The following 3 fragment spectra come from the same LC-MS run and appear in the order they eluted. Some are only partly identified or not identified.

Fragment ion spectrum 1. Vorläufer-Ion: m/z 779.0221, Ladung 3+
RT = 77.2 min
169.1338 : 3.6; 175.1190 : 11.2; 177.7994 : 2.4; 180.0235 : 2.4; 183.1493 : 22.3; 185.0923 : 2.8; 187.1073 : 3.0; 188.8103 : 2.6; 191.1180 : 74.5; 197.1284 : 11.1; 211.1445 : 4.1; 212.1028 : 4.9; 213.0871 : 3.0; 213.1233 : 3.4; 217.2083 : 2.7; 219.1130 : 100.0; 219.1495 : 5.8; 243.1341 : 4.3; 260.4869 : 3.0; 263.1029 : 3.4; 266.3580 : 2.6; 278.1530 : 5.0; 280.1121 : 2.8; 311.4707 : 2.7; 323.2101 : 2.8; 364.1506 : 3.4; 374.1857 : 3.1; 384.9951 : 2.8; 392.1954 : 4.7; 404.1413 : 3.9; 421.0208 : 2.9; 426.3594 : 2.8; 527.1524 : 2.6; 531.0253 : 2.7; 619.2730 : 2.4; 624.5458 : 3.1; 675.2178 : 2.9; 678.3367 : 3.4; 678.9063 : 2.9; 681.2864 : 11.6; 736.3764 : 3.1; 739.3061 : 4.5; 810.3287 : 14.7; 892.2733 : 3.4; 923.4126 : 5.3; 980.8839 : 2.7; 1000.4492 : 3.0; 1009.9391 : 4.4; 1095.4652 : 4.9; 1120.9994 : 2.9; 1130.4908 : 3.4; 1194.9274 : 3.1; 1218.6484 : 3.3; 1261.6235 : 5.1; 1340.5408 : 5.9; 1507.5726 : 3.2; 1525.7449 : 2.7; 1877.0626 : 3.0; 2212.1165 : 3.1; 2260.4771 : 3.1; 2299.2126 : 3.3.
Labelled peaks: 278.1530: y2 +MK | 392.1954: y3 +N | 681.2864: y6 +SSD | 810.3287: y7 +E | 923.4126: y8 +L | 1340.5408: y12 | 739.3061: y13++ +H | 219.1130: b2 +AF | 374.1857: y3-H2O | 191.1180: a2 | 169.1338: internal VP-CO | 183.1493: internal PI-CO | 197.1284: internal VP | 211.1445: internal PI | 243.1341: internal LE | 404.1413: internal SSDN | 678.3367: internal PISGWH
Top hit: AFVPISGWHGDNMLESSDNMK, 90%
Cleavages seen: 8 of 20; Order taken from the database: A1-F2, V3-W8, G10-M13, S16-D18, M20-K21

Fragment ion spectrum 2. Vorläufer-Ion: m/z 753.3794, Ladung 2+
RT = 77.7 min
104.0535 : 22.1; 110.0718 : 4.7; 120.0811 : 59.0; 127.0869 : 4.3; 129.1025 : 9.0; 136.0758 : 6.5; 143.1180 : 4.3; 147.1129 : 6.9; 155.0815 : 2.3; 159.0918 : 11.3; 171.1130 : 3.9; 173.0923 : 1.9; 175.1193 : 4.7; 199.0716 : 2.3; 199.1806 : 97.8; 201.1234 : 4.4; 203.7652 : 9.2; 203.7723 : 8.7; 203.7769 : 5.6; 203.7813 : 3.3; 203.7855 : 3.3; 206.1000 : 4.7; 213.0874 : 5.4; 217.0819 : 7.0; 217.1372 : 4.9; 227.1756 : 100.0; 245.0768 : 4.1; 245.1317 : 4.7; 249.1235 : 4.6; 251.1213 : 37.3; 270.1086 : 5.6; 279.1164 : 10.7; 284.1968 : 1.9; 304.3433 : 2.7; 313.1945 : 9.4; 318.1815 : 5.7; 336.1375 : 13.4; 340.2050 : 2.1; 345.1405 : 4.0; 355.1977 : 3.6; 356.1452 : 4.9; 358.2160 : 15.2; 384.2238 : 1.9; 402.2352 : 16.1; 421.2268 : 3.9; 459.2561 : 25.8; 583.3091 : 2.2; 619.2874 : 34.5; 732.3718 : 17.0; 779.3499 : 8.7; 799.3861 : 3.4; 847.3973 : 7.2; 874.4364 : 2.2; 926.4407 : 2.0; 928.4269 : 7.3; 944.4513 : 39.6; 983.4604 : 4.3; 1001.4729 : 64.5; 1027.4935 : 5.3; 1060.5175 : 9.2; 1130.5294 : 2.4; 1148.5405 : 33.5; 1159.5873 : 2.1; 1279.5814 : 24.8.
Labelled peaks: 147.1129: y1 +K | 402.2352: y4 +PGT | 459.2561: y5 +G | 619.2874: y6 +C(+57.02) | 732.3718: y7 +I | 847.3973: y8 +D | 944.4513: y9 +P | 1001.4729: y10 +G | 1148.5405: y11 +F | 1279.5814: y12 +M | 227.1756: b2 +LI | 358.2160: b3 +M | 129.1025: y1-H2O | 384.2238: y4-H2O | 926.4407: y9-H2O | 983.4604: y10-H2O | 1130.5294: y11-H2O | 340.2050: b3-H2O | 199.1806: a2 | 127.0869: internal GP-CO | 155.0815: internal GP | 213.0874: internal PD | 217.1372: internal IM-CO | 245.1317: internal IM | 251.1213: internal MF-CO | 270.1086: internal GPD | 279.1164: internal MF | 336.1375: internal MFG | 104.0535: immonium M | 120.0811: immonium F
Top hit: LIMFGPDIC(+57.02)GPGTK, 99%
Cleavages seen: 10 of 13; Order taken from the database: P11-T13

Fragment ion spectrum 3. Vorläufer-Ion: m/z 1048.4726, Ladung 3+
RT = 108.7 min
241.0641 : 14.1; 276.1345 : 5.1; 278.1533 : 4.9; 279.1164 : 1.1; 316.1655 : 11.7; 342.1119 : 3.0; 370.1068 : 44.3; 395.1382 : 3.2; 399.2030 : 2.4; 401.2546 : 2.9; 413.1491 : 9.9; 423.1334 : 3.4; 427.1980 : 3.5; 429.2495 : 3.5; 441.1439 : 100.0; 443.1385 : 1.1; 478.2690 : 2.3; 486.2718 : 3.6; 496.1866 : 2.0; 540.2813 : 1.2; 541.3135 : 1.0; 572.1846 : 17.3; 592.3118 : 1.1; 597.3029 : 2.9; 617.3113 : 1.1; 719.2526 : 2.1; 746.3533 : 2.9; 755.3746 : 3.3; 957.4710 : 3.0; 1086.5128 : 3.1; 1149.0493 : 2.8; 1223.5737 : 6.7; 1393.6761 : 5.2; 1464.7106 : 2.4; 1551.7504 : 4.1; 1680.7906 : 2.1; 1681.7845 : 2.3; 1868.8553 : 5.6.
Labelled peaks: 278.1533: y2 +MK | 478.2690: y4 +SI | 592.3118: y5 +N | 755.3746: y6 +Y | 957.4710: y8 +TT | 1086.5128: y9 +E | 1223.5737: y10 +H | 1393.6761: y12 +GI | 1464.7106: y13 +A | 1551.7504: y14 +S | 1680.7906: y15 +E | 1868.8553: y17 +GM | 1149.0493: y21++ | 241.0641: b2 +C(+39.99)P | 370.1068: b3 +E | 441.1439: b4 +A | 572.1846: b5 +M | 719.2526: b6 +F | 423.1334: b4-H2O | 342.1119: a3 | 413.1491: a4 | 276.1345: internal FQ | 279.1164: internal MF | 316.1655: internal PAF | 429.2495: internal PAFL | 486.2718: internal PAFLG | 617.3113: internal PAFLGM | 1681.7845: y15 isotope
Top hit: C(+39.99)PEAMFQPAFLGMESAGIHETTYNSIMK, 75%

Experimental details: Proteins were digested with trypsin. The spectra were recorded on Q Exactive.